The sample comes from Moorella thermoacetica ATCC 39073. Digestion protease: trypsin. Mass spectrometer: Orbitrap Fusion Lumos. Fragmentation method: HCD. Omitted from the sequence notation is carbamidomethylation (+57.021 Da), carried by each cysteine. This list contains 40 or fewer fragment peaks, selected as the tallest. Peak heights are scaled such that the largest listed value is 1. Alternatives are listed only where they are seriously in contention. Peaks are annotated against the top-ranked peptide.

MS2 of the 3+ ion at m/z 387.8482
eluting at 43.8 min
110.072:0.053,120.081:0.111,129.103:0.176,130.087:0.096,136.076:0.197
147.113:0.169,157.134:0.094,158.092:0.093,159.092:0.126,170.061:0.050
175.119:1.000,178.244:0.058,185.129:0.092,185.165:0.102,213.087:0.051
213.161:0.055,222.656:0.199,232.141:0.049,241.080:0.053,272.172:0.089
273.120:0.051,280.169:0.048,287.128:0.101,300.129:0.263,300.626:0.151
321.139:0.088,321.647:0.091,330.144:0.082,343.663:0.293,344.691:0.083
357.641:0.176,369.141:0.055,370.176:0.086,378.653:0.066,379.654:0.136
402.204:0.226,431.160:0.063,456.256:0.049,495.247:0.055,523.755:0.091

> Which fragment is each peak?
| m/z | ion |
|---|---|
| 175.119 | y1 +R |
| 222.656 | y3(2+) +LR |
| 280.169 | y4(2+) +D |
| 344.691 | y5(2+) +E |
| 402.204 | y6(2+) +D |
| 495.247 | y7(2+) +W |
| 523.755 | y8(2+) +G |
| 158.092 | y1-17 |
| 431.160 | int WDE |
| 159.092 | Imm-W |

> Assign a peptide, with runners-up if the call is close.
{"DGWDEDLRR": "99%"}

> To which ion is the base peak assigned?
m/z 175.119 is y1: the last residue (R), charge 1+.

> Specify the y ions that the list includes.
y1, y3, y4, y5, y6, y7 and y8.

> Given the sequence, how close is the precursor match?
Since the calculated m/z is 387.8476, the error works out to +1.5 ppm.